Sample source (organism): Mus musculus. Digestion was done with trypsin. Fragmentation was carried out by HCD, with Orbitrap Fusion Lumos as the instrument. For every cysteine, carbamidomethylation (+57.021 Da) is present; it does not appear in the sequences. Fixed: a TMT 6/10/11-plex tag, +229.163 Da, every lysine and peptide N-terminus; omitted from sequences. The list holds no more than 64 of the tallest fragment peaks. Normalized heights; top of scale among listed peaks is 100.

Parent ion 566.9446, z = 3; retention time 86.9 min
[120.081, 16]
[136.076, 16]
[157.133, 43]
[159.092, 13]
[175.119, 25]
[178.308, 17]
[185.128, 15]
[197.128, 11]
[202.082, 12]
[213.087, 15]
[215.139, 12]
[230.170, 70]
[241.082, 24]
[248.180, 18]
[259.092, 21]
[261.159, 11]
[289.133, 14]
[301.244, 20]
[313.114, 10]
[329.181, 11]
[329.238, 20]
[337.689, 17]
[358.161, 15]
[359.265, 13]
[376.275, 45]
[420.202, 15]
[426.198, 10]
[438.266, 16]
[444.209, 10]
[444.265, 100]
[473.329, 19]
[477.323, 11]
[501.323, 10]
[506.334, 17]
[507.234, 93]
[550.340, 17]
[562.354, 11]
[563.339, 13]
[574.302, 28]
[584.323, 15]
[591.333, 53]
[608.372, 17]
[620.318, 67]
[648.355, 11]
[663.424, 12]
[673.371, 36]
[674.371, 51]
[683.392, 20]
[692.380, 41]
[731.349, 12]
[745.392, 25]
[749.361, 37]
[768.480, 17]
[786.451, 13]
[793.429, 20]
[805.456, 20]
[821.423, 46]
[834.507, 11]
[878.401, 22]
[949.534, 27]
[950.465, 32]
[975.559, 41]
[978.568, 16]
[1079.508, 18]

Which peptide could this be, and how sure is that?
VDFTEEEISNMR, probability 0.99

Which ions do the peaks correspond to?
120.081 immonium F, 175.119 y1, 202.082 internal SN, 230.170 whole tag, 241.082 internal EE-H2O, 259.092 internal EE, 289.133 y2-NH3, 301.244 a1, 329.238 b1, 420.202 y3, 444.209 internal EISN, 444.265 b2, 507.234 y4, 563.339 a3, 591.333 b3, 620.318 y5, 674.371 b4-H2O, 692.380 b4, 731.349 y6-H2O, 749.361 y6, 793.429 a5, 821.423 b5, 878.401 y7, 950.465 b6, 1079.508 b7

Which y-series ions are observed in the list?
y1, y3, y4, y5, y6 and y7.

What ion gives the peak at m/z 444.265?
The ion b2 accounts for m/z 444.265: the first 2 residues (VD), charge 1+.

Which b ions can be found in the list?
b1, b2, b3, b4, b5, b6 and b7.